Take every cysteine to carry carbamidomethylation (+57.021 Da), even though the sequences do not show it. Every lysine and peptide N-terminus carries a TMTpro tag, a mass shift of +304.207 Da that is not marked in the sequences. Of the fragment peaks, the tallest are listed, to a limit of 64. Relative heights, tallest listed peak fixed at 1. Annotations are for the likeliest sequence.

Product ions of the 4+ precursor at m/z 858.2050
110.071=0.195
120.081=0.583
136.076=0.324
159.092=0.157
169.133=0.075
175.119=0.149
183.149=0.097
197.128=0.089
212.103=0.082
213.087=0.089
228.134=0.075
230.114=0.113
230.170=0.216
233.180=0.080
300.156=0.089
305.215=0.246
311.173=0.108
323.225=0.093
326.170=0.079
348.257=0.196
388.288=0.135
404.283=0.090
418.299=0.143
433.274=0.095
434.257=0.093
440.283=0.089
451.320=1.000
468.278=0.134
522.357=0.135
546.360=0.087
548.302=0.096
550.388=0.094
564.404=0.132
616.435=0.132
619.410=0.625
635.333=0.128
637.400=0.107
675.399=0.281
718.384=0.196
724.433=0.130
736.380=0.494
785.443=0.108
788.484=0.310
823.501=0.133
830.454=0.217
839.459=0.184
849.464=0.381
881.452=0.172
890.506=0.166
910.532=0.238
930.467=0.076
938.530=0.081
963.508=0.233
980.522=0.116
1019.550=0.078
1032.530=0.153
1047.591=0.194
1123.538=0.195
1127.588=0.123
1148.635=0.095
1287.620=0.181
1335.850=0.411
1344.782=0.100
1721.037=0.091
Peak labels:
ion	m/z
y1 +K	451.32
y2 +A	522.36
y3 +P	619.41
y5 +GF	823.50
y6 +S	910.53
y7 +H	1047.59
y8 +T	1148.64
b1 +E	434.26
b2 +N	548.30
b3 +S	635.33
b4 +T	736.38
b5 +L	849.46
b6 +N	963.51
b7 +C	1123.54
int. TAG-H2O	212.10
int. LN	228.13
int. TAG	230.11
int. VEA	300.16
imm H	110.07
imm F	120.08
cleaved tag	305.22
Suggested sequence: ENSTLNCASFTAGIVEAVLTHSGFPAK, 99%
Mods: only the fixed ones
Elemental formula: C139[13C]14H243N35[15N]4O47S
Calculated mass: 3428.7895 Da
Precursor mass error: +0.4 ppm
Explained intensity: 47%
Protein: Trafficking protein particle complex subunit 5 (Trappc5, B0BNE3)
Taxon: Rattus norvegicus
Precursor neutral mass: 3428.791 Da
Order not fixed by the main ion series: A8-L19, G23-F24

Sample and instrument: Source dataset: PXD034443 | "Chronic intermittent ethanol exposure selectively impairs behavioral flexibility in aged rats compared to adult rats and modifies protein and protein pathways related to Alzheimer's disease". The specimen is from Rattus norvegicus. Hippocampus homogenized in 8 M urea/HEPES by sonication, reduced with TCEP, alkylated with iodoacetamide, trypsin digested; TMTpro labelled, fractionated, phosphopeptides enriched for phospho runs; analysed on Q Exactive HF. Experimental condition: material: hippocampus; time: young adult (8 weeks old at start); tmt mix: ethanol gavage and water gavage rats; fraction: 16. Digestion protease: trypsin. Note that the instrument was Q Exactive HF.